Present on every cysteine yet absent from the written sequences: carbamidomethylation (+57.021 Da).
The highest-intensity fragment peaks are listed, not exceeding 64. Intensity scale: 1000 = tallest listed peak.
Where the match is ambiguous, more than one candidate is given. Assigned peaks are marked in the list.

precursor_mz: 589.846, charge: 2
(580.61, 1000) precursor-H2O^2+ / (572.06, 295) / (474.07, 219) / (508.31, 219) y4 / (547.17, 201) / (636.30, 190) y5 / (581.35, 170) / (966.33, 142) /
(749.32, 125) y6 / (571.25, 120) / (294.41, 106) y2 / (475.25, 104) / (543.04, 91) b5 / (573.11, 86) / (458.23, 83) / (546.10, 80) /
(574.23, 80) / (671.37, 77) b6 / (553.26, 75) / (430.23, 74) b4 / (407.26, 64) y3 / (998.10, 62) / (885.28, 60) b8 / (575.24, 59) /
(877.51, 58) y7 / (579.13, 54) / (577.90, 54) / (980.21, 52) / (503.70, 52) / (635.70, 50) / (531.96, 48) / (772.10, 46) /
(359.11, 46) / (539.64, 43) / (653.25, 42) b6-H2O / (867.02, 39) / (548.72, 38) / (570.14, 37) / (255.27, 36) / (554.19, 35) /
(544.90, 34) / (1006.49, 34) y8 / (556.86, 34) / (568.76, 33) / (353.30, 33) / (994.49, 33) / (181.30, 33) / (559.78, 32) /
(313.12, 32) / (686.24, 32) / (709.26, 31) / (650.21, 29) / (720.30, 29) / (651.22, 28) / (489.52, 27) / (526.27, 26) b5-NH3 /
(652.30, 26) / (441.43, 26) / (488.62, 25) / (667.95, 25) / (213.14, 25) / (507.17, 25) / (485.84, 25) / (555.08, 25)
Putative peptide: ATEQLQTILR(+6.02)
Estimated probability: 99%
Modified residues: a heavy SILAC label on R10
Monoisotopic mass: 1177.6762 Da
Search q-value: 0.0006
Protein match: Importin-4 (Ipo4, Q8VI75)
Observed mass: 1177.677 Da
Order not shown by the fragments: A1-T2, L9-R10

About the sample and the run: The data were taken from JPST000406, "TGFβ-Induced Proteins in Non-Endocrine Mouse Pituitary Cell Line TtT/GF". Origin (species): Mus musculus. Experimental condition: strain: TtT/GF; material: cultured cells; silac mix: vehicle (light) and TGFβ (heavy); fraction: fraction 11. Digestion was done with trypsin. The peptides were measured on LTQ Orbitrap. Fragments were measured at unit resolution, so match them within 0.5 m/z.